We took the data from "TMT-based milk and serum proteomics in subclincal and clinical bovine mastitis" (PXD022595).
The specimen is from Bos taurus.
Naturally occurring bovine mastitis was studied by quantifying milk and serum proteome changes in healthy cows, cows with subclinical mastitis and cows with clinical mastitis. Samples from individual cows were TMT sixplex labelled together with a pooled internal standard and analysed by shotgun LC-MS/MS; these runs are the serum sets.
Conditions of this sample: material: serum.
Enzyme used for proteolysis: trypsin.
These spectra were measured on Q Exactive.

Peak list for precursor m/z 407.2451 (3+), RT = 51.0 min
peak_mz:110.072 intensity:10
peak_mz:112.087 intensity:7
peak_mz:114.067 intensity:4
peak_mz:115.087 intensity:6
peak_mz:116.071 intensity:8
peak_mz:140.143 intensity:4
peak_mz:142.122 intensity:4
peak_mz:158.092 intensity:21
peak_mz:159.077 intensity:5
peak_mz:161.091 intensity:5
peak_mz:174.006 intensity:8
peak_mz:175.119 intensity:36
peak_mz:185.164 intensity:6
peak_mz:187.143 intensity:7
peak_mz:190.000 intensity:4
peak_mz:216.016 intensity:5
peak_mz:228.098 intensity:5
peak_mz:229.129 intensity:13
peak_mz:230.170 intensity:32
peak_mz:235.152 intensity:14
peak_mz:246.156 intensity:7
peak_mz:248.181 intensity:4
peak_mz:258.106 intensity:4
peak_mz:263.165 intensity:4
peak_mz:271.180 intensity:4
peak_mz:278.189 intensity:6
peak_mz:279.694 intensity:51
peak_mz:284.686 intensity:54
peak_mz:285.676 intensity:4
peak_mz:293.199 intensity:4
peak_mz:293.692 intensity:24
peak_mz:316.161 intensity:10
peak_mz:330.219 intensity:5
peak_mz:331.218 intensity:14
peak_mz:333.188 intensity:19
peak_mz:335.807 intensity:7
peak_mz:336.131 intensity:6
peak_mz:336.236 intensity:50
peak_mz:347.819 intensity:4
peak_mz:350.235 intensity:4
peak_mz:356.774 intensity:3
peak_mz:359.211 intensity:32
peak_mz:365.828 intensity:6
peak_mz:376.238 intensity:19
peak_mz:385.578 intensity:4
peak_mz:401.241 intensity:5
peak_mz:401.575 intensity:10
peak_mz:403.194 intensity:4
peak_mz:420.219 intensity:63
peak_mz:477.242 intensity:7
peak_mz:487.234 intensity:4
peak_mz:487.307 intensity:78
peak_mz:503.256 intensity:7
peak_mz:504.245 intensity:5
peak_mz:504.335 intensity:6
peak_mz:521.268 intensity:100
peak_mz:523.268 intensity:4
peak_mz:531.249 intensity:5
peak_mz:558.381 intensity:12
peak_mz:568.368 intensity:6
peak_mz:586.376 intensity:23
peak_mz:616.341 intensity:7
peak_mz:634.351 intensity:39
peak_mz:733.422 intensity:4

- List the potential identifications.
  EK[TMT6plex]VLTSSAR
Match confidence: 0.99

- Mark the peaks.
  112.09 -> immonium R-NH3; 158.09 -> y1-NH3; 159.08 -> internal SA; 175.12 -> y1; 229.13 -> y2-NH3; 230.17 -> whole tag; 235.15 -> b2-H2O++; 246.16 -> y2; 284.69 -> b3-H2O++; 293.69 -> b3++; 316.16 -> y3-NH3; 333.19 -> y3; 350.24 -> b4++; 401.24 -> parent-H2O+++; 403.19 -> y4-NH3; 420.22 -> y4; 487.31 -> b2; 503.26 -> y5-H2O; 504.25 -> y5-NH3; 521.27 -> y5; 558.38 -> a3; 568.37 -> b3-H2O; 586.38 -> b3; 616.34 -> y6-H2O; 634.35 -> y6; 733.42 -> y7